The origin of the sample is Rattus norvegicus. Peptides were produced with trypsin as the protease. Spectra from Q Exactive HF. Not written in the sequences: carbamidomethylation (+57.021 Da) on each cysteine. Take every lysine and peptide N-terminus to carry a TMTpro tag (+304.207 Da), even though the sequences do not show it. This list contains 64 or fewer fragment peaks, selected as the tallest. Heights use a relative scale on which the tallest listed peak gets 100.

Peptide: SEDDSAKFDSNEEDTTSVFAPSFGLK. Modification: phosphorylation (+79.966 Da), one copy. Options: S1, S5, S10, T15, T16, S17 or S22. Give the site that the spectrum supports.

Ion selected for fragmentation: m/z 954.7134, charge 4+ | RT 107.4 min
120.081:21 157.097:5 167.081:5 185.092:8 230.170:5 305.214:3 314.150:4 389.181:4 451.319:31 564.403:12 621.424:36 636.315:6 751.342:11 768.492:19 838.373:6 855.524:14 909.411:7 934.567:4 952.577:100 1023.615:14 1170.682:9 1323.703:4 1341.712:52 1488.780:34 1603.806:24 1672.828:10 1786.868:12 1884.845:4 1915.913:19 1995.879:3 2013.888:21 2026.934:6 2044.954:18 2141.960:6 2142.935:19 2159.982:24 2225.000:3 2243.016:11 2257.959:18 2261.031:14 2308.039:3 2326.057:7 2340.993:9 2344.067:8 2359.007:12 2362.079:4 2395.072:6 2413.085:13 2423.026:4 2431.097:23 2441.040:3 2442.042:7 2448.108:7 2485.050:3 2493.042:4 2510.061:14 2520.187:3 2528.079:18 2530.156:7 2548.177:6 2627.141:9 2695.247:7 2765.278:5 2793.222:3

Localized to S10: SEDDSAKFDS[+79.9663]NEEDTTSVFAPSFGLK. Modification at S10 explains b7 at 1341.712, b8 at 1488.780 and b9 at 1603.806; modification at S5 does not. Putting the modification on S10 matches b12 at 2013.888, b13 at 2142.935 and b14 at 2257.959; putting it on T15 does not. The site that agrees with b12 at 2013.888, b13 at 2142.935 and b14 at 2257.959 is S10 and not T16.

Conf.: 0.99
Peak annotations:
952.577 y6
1341.712 b7
621.424 y3
1488.780 b8
451.319 y1
2159.982 b14-H3PO4
1603.806 b9
2013.888 b12
120.081 immonium F
1915.913 b12-H3PO4
768.492 y4
2142.935 b13
2044.954 b13-H3PO4
2257.959 b14
1023.615 y7
855.524 y5
2261.031 b15-H3PO4
1786.868 b11-H3PO4
2359.007 b15
564.403 y2
751.342 b4
1672.828 b10-H3PO4
2340.993 b15-H2O
1170.682 y8
185.092 internal PS
2695.247 b19-H3PO4
909.411 b6
2442.042 b16-H2O
2548.177 b18-H3PO4
838.373 b5
636.315 b3
157.097 internal PS-CO
167.081 internal PS-H2O
934.567 y6-H2O
1884.845 b11
2362.079 b16-H3PO4
1323.703 b7-H2O
389.181 internal PSFG
305.214 whole tag
2793.222 b19
1995.879 b12-H2O